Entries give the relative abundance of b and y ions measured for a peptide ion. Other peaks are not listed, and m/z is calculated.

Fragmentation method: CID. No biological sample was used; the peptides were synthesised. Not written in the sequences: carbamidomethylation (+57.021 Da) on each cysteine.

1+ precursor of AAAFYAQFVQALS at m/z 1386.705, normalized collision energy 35
418.230	1	y4
517.298	1	y5
524.250	1	b5
595.287	1	b6
664.366	1	y6
723.346	3	b7
792.425	1	y7
863.462	1	y8
870.414	8	b8
969.483	25	b9
1026.526	5	y9
1097.542	19	b10
1168.579	63	b11
1173.594	1	y10
1244.631	1	y11
1281.663	100	b12
1315.668	1	y12

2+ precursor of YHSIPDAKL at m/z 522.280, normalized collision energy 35
251.126	1	b4++
260.197	6	y2
272.160	1	y5++
301.130	98	b2
331.234	86	y3
357.166	1	b6++
372.219	1	y7++
388.162	12	b3
440.748	25	y8++
446.261	3	y4
456.732	16	b8++
501.246	26	b4
543.314	33	y5
598.298	1	b5
656.398	11	y6
713.325	78	b6
743.430	100	y7
784.362	31	b7
880.489	1	y8
912.457	5	b8

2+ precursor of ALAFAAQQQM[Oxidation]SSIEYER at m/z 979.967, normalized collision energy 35
304.162	10	y2
403.234	4	b4
467.225	61	y3
474.271	15	b5
545.308	21	b6
596.267	100	y4
643.788	1	y10++
673.367	20	b7
707.817	3	y11++
709.352	28	y5
743.336	9	y12++
778.854	7	y13++
796.384	35	y6
801.425	27	b8
852.388	47	y14++
883.416	57	y7
887.907	30	y15++
929.484	23	b9
944.449	3	y16++
1030.451	43	y8
1076.519	30	b10
1158.510	63	y9
1163.551	17	b11
1250.583	12	b12
1286.568	63	y10
1363.667	38	b13
1414.627	55	y11
1485.664	42	y12
1492.710	45	b14
1556.701	21	y13
1655.773	14	b15
1703.769	2	y14
1784.816	15	b16

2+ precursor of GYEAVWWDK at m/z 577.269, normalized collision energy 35
221.092	17	b2
262.140	9	y2
350.135	24	b3
367.187	5	y5++
421.172	21	b4
448.219	33	y3
467.227	14	y7++
520.240	76	b5
548.759	12	y8++
634.298	100	y4
706.320	34	b6
733.367	37	y5
804.404	55	y6
892.399	17	b7
933.446	37	y7
1007.426	9	b8
1096.510	1	y8

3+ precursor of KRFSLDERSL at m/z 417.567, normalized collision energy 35
132.102	4	y1
143.105	1	b2++
188.121	1	y3++
216.640	1	b3++
219.134	6	y2
252.642	2	y4++
260.156	3	b4++
285.203	18	b2
310.156	18	y5++
316.698	13	b5++
366.698	9	y6++
374.211	63	b6++
375.235	28	y3
410.214	1	y7++
432.272	2	b3
438.732	1	b7++
504.278	72	y4
516.783	1	b8++
519.304	2	b4
561.799	23	y9++
619.305	100	y5
632.388	5	b5
732.389	6	y6
747.415	1	b6
819.421	1	y7
966.489	1	y8

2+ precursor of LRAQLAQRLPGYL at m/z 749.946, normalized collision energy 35
270.192	2	b2
295.165	3	y2
327.208	1	b6++
341.230	1	b3
352.187	1	y3
391.238	1	b7++
449.239	11	y4
459.264	1	y8++
469.288	17	b4
525.830	9	b9++
562.324	4	y5
574.357	1	b10++
582.372	3	b5
602.867	4	b11++
615.354	1	y11++
653.409	5	b6
684.399	15	b12++
693.404	100	y12++
718.425	5	y6
781.468	5	b7
846.483	4	y7
917.520	9	y8
937.569	3	b8
1030.604	5	y9
1050.653	1	b9
1147.706	1	b10
1158.663	3	y10
1204.727	1	b11
1229.700	14	y11
1385.801	1	y12

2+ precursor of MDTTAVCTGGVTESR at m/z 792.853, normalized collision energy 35
247.075	1	b2
262.151	7	y2
348.122	3	b3
353.180	2	y7++
391.194	5	y3
403.704	1	y8++
449.170	1	b4
492.241	29	y4
520.207	14	b5
533.253	2	y10++
591.310	6	y5
619.276	24	b6
619.296	24	y12++
648.331	10	y6
669.820	10	y13++
705.353	31	y7
727.333	2	y14++
779.306	9	b7
806.400	26	y8
880.354	9	b8
937.375	6	b9
966.431	100	y9
994.397	2	b10
1065.499	55	y10
1093.465	18	b11
1136.536	17	y11
1194.513	6	b12
1237.584	8	y12
1323.556	8	b13
1338.632	1	y13
1410.588	3	b14
1453.659	1	y14

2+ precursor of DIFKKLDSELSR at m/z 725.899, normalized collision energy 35
229.118	3	b2
262.151	1	y2
353.672	1	y6++
373.234	1	b6++
375.235	9	y3
376.187	6	b3
410.214	1	y7++
474.261	8	y8++
474.263	8	b8++
504.278	6	y4
504.282	6	b4
538.309	27	y9++
538.785	27	b9++
591.310	68	y5
595.327	1	b10++
611.843	50	y10++
632.377	15	b5
638.843	1	b11++
668.385	44	y11++
706.337	37	y6
745.461	10	b6
819.421	89	y7
860.488	34	b7
947.516	100	y8
947.520	100	b8
1075.611	14	y9
1076.562	9	b9
1189.646	2	b10
1222.679	6	y10
1276.678	2	b11

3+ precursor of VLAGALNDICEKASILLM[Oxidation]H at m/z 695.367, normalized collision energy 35
213.160	18	b2
284.197	8	b3
303.112	4	y2
321.686	1	y5++
341.218	4	b4
365.202	1	y6++
400.720	1	y7++
412.255	15	b5
416.196	13	y3
464.768	6	y8++
525.340	16	b6
529.280	27	y4
529.289	27	y9++
609.305	12	y10++
639.382	7	b7
642.364	17	y5
642.834	17	b12++
665.846	15	y11++
678.353	23	b13++
721.869	6	b14++
723.360	9	y12++
729.396	16	y6
754.409	5	b8
778.411	5	b15++
780.381	85	y13++
800.433	5	y7
834.953	7	b16++
836.923	100	y14++
867.493	5	b9
872.442	34	y15++
928.528	7	y8
965.013	2	b18++
993.013	13	y18++
1027.524	1	b10
1057.571	1	y9
1156.567	3	b11
1217.602	1	y10
1330.686	1	y11
1355.699	1	b13
1442.731	1	b14
1555.815	1	b15
1559.756	1	y13

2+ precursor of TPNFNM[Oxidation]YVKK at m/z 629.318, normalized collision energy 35
199.108	6	b2
275.208	12	y2
313.151	3	b3
342.691	1	y5++
374.276	5	y3
399.713	1	y6++
460.219	7	b4
473.247	5	y7++
530.268	87	y8++
537.340	9	y4
556.266	5	b9++
574.262	6	b5
578.795	100	y9++
684.375	5	y5
721.297	6	b6
798.418	29	y6
884.361	7	b7
945.486	23	y7
983.429	26	b8
1059.529	23	y8
1111.524	18	b9
1156.582	1	y9